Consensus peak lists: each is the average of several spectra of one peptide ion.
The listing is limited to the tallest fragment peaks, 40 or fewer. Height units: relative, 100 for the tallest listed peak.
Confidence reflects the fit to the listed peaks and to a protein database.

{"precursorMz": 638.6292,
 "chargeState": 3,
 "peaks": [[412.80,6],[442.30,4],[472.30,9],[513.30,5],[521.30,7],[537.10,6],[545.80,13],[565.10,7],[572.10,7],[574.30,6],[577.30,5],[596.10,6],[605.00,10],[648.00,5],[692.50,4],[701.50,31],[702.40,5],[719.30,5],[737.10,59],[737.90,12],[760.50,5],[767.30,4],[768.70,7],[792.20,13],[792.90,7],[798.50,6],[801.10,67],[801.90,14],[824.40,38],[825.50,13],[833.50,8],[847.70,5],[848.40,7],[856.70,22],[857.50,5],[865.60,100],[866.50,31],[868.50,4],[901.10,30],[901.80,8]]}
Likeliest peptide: LAEQAERYEGM[Oxidation]VENMK
Confidence in the match: medium, 75%
Alternative assignments: LAEQAERYEGMVENM[Oxidation]K - very low, 20%
Same sequence; the site is what is uncertain.
Ions assigned for the leading candidate:
y4	521.30
y6	767.30
y7	824.40
y11(2+)	701.50
y12(2+)	737.10
y13(2+)	801.10
y14(2+)	865.60
y15(2+)	901.10
b4	442.30
b5	513.30
b7	798.50
b9(2+)	545.80
b10(2+)	574.30
b11(2+)	648.00
b8-H2O(2+)	472.30
y13-H2O(2+) or y13-NH3(2+)	792.20
y14-H2O(2+) or y14-NH3(2+)	856.70
y7 isotope	825.50

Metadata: The sample was sourced from Schizosaccharomyces pombe. MS2 fragmentation method: CID. Expect fragment mass errors of up to 0.5 m/z.